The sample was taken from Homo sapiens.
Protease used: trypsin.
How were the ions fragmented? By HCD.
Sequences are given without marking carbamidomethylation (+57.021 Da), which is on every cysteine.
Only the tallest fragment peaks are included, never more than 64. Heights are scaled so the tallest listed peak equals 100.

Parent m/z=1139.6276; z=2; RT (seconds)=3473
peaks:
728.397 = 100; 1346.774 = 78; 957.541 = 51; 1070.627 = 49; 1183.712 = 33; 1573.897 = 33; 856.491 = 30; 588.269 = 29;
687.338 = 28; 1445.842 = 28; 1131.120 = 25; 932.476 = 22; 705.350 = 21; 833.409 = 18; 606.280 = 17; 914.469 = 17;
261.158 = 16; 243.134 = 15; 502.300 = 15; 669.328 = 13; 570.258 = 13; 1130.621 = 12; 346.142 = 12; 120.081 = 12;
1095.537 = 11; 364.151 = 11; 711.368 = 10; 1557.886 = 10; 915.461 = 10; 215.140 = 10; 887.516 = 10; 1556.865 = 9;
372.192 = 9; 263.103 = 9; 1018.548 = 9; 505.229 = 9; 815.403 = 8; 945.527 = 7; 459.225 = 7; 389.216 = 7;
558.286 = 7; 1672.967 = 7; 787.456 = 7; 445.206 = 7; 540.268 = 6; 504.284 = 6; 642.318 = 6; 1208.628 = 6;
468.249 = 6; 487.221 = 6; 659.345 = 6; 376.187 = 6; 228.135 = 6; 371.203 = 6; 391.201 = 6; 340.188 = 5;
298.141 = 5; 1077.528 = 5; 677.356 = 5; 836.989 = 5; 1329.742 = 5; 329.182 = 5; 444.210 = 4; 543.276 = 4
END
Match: ELFDTVQVYIITKPELQNK (firm, 99%)
Mods: none
Cleavages seen: 14 of 18
Protein match: GATOR1 complex protein NPRL2 (NPRL2, Q8WTW4)
Location: 35-53
Organism: Homo sapiens
Residues whose order the peaks leave open: E1-L2, F3-D4, P14-E15, N18-K19
Fragment matches: 120.08 -> Imm-F, 215.14 -> a2, 228.14 -> int. VQ, 243.13 -> b2, 261.16 -> y2, 263.10 -> int. FD, 329.18 -> int. TVQ, 340.19 -> int. PEL, 346.14 -> int. FDT-H2O, 364.15 -> int. FDT, 371.20 -> y3-H2O, 372.19 -> b3-H2O, 376.19 -> int. LFD, 389.22 -> y3, 391.20 -> int. QVY, 444.21 -> int. DTVQ, 468.25 -> int. PELQ, 487.22 -> b4-H2O, 502.30 -> y4, 504.28 -> int. QVYI, 505.23 -> b4, 588.27 -> b5-H2O, 606.28 -> b5, 677.36 -> a6, 687.34 -> b6-H2O, 705.35 -> b6, 711.37 -> y6-NH3, 728.40 -> y6, 787.46 -> y13 2+, 815.40 -> b7-H2O, 833.41 -> b7, 836.99 -> y14 2+, 856.49 -> y7, 887.52 -> y15 2+, 914.47 -> b8-H2O, 932.48 -> b8, 945.53 -> b16 2+, 957.54 -> y8, 1070.63 -> y9, 1077.53 -> b9-H2O, 1095.54 -> b9, 1130.62 -> precursor-H2O 2+, 1131.12 -> precursor-NH3 2+, 1183.71 -> y10, 1208.63 -> b10, 1329.74 -> y11-NH3, 1346.77 -> y11, 1445.84 -> y12, 1556.87 -> y13-NH3, 1573.90 -> y13, 1672.97 -> y14